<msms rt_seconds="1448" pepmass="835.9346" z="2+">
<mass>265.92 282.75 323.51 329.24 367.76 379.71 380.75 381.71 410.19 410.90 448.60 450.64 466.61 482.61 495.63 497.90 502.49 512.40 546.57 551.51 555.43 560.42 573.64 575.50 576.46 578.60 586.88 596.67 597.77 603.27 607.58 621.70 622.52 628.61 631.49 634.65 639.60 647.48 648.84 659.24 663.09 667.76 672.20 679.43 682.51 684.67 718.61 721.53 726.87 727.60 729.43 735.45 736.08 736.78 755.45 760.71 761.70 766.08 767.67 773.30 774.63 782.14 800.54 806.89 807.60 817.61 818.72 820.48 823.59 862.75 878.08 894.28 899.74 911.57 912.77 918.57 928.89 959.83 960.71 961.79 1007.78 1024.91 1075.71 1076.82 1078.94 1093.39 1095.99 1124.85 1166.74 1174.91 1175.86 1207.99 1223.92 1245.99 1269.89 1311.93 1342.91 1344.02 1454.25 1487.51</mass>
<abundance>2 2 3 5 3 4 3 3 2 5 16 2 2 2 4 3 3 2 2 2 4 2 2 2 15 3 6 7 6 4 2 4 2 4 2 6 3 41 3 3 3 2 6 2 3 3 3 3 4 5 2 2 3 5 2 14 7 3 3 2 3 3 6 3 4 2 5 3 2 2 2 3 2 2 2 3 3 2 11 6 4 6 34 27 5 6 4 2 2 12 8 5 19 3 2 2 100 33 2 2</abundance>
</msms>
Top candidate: SLQPAVDEAIAQSDVK (confident)
Calculated mass: 1669.8523 Da; Share of listed intensity explained: 60%; Backbone bonds with an ion: 9 of 15; Source protein: ABC-transporter metal-binding lipoprotein (SLIV_25160, A0ABM5R6K6); Location: 100-115; Species: Streptomyces lividans; Observed mass: 1669.855 Da; Order taken from the database: S1-Q3, E8-A9, S13-K16
Fragment ions:
* 448.60 = y4
* 576.46 = y5
* 578.60 = b6-H2O
* 596.67 = b6
* 647.48 = y6
* 760.71 = y7
* 761.70 = y7 13C
* 823.59 = b8-NH3
* 960.71 = y9
* 961.79 = y9 13C
* 1007.78 = b10-NH3
* 1024.91 = b10
* 1075.71 = y10
* 1076.82 = y10 13C
* 1095.99 = b11
* 1174.91 = y11
* 1175.86 = y11 13C
* 1223.92 = b12
* 1245.99 = y12
* 1342.91 = y13
* 1344.02 = y13 13C

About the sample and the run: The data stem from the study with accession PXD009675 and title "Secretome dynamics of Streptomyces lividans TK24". organism=Streptomyces lividans TK24. Recorded for this sample: strain: TK24; material: culture supernatant (secretome); medium: minimal medium; time: late-log exponential phase; method: in-solution digestion. Digestion protease: trypsin. How were the ions fragmented? By CID. MS2 resolution: low (0.5 m/z tolerance).